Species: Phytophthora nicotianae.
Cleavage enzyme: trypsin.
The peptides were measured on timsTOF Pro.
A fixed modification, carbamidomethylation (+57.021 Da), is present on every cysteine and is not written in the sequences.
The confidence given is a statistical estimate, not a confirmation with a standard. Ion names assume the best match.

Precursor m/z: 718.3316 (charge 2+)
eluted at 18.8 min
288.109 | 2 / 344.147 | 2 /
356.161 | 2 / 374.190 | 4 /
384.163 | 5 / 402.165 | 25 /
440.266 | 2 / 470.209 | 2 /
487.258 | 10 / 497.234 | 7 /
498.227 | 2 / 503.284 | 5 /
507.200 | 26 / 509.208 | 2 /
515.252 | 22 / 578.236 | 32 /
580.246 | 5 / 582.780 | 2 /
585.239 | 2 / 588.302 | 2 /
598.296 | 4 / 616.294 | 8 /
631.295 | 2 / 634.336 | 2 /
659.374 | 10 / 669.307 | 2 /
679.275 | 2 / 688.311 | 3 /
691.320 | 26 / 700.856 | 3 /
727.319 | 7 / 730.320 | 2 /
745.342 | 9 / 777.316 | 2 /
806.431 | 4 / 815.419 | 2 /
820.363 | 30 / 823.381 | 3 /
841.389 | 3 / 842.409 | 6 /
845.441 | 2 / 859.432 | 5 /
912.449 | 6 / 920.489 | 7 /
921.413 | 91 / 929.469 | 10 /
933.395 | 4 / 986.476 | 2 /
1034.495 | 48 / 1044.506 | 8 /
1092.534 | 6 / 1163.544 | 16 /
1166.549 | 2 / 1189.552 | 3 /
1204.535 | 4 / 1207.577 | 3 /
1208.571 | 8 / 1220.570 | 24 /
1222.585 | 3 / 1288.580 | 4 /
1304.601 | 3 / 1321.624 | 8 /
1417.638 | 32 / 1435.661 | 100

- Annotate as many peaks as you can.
  1435.661 (precursor) | 921.413 (y_8) | 1034.495 (y_9) | 578.236 (y_5) | 820.363 (y_7) | 691.320 (y_6) | 507.200 (y_4) | 402.165 (b_4) | 1220.570 (y_11) | 515.252 (b_5) | 1163.544 (y_10) | 929.469 (b_9) | 745.342 (b_7) | 616.294 (b_6) | 1321.624 (y_12) | 727.319 (b_7-H2O) | 497.234 (b_5-H2O) | 912.449 (b_9-NH3) | 1304.601 (y_12-NH3) | 841.389 (b_8-NH3) | 588.302 (a_6) | 986.476 (b_10) | 498.227 (b_5-NH3)

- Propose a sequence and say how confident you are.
  NTGEITELAGCDR
Confidence: 0.99
Lower-ranked matches: nothing close

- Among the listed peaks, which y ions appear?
  y4, y5, y6, y7, y8, y9, y10, y11 and y12.